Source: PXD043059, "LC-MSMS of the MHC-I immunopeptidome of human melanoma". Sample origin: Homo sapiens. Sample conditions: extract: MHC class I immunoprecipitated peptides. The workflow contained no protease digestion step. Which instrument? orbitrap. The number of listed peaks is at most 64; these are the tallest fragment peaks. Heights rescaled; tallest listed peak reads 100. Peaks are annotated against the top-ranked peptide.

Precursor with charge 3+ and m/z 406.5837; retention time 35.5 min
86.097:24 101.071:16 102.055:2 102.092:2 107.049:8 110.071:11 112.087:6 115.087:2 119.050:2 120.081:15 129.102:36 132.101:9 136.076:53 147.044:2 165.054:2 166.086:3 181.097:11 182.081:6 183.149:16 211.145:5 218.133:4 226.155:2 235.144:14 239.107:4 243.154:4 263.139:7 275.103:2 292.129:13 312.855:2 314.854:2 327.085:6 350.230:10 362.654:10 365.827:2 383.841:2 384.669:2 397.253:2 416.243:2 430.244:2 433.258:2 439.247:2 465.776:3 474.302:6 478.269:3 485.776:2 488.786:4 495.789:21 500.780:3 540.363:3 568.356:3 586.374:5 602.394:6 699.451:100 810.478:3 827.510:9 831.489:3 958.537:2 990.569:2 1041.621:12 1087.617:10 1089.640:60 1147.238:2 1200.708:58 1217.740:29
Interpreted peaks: 132.101: y1 +L | 474.302: y4 +RSV | 602.394: y5 +K | 699.451: y6 +P | 350.230: y6++ | 827.510: y7 +Q | 990.569: y8 +Y | 495.789: y8++ | 1089.640: y9 +V | 810.478: y7-NH3 | 211.145: b2-NH3 | 485.776: b8-NH3++ | 1217.740: parent | 226.155: int. PK | 235.144: int. VY-CO | 263.139: int. VY | 292.129: int. YQ | 568.356: int. PKRSV | 86.097: immonium L/I | 101.071: immonium Q | 112.087: immonium R-NH3 | 136.076: immonium Y
Peptide call: KVYQPKRSVL (prob. 99%)
Chemical formula: C56H96N16O14; Mass error: +0.1 ppm; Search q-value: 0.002; Protein match: Protein FAM98A (FAM98A, Q8NCA5); Location: 248-257; Precursor neutral mass: 1216.729 Da